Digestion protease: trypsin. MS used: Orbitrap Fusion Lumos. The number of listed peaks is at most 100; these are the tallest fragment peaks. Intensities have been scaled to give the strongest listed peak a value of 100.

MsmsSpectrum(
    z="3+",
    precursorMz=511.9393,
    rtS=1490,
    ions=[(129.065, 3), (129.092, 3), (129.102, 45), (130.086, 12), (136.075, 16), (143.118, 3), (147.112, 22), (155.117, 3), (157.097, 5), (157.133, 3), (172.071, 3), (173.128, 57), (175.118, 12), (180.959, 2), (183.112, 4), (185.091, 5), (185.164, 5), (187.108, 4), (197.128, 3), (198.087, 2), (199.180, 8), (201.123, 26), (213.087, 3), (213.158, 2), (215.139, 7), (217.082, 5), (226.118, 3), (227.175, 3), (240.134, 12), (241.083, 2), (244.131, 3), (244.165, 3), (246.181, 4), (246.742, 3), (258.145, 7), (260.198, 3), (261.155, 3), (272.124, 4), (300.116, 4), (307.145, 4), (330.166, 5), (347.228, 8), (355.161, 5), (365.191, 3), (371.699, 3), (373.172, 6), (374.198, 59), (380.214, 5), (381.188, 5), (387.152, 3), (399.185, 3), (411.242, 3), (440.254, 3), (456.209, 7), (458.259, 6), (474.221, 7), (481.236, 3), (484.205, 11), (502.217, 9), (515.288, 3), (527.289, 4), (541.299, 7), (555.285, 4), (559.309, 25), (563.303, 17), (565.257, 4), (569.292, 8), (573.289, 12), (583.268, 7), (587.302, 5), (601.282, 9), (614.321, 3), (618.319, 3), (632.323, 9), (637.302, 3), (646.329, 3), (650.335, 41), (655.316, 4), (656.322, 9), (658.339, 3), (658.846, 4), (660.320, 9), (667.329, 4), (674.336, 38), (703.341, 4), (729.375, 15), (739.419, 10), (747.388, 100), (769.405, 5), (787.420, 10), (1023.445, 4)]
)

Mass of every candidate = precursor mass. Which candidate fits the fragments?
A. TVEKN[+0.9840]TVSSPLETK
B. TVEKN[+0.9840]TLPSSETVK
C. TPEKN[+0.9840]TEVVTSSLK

It is B, TVEKN[+0.9840]TLPSSETVK.

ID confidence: 0.98
Peak identities:
ion	m/z
y7	747.388
y7++	374.198
a2	173.128
y1-H2O	129.102
y6	650.335
b6	674.336
b2	201.123
y1	147.112
y5	563.303
y7-H2O	729.375
EK-H2O internal	240.134
b5	573.289
y1-NH3	130.086
b7	787.420
PSSETV internal	601.282
PSSET internal	502.217
b6-H2O	656.322
y6-H2O	632.323
y3	347.228
TL internal	215.139
EKN[+0.9840]T internal	474.221
EK internal	258.145
b4	458.259
EKN[+0.9840] internal	373.172
PS-CO internal	157.097
EKN[+0.9840]-H2O internal	355.161
N[+0.9840]T internal	217.082
b3	330.166
PS internal	185.091
b7-H2O	769.405
b2-H2O	183.112
PSS internal	272.124
y12-H2O++ M+1	658.846
y2	246.181
KN[+0.9840] internal	244.131
b4-H2O	440.254
y12-H2O++	658.339
TL-H2O internal	197.128
y7-H2O++	365.191